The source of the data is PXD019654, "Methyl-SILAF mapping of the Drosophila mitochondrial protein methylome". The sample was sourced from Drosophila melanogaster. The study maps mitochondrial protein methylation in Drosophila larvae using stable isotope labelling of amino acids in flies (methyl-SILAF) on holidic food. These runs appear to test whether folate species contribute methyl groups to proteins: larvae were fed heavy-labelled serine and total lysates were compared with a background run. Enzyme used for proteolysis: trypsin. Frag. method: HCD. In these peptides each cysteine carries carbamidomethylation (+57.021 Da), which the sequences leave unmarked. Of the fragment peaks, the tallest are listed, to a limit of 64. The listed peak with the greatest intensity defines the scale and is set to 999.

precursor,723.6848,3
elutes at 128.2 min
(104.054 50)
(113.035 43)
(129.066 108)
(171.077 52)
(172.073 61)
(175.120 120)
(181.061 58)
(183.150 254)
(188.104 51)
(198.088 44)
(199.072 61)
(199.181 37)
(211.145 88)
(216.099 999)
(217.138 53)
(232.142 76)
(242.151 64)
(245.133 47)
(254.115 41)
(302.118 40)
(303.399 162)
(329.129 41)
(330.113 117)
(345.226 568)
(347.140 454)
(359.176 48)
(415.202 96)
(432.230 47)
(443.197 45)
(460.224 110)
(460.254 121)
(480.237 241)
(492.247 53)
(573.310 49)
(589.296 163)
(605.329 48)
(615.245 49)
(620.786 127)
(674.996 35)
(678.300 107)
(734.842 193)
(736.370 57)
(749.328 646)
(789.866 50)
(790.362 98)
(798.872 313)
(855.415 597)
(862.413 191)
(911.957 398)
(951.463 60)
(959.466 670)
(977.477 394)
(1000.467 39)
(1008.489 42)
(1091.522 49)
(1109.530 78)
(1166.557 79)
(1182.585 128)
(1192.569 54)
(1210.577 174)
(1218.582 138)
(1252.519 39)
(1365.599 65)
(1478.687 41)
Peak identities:
| m/z | ion |
|---|---|
| 175.120 | y1 |
| 232.142 | y2 |
| 345.226 | y3 |
| 460.254 | y4 |
| 589.296 | y5 |
| 749.328 | y6 |
| 862.413 | y7 |
| 959.466 | y8 |
| 480.237 | y8²⁺ |
| 1218.582 | y11 |
| 678.300 | y12²⁺ |
| 734.842 | y13²⁺ |
| 798.872 | y14²⁺ |
| 855.415 | y15²⁺ |
| 911.957 | y16²⁺ |
| 977.477 | y17²⁺ |
| 216.099 | b2 |
| 347.140 | b3 |
| 460.224 | b4 |
| 573.310 | b5 |
| 951.463 | b8 |
| 1008.489 | b9 |
| 1109.530 | b10 |
| 1210.577 | b11 |
| 789.866 | y14-H2O²⁺ |
| 790.362 | y14-NH3²⁺ |
| 198.088 | b2-H2O |
| 199.072 | b2-NH3 |
| 329.129 | b3-H2O |
| 330.113 | b3-NH3 |
| 443.197 | b4-NH3 |
| 1091.522 | b10-H2O |
| 1192.569 | b11-H2O |
| 188.104 | a2 |
| 432.230 | a4 |
| 1182.585 | a11 |
| 183.150 | int. PI-CO |
| 211.145 | int. PI |
| 217.138 | int. ML-CO |
| 242.151 | int. LQ |
| 245.133 | int. ML |
| 359.176 | int. NML |
| 492.247 | int. LQLD(na) |
| 615.245 | int. PICED |
| 104.054 | immonium M |
Possible sequences:
  TNMLLQLDGTTPICEDIGR plus a sodium ion in place of a proton (+21.982 Da), site not determined (prob. 90%)
Taxon: Drosophila melanogaster; Precursor neutral mass: 2168.033 Da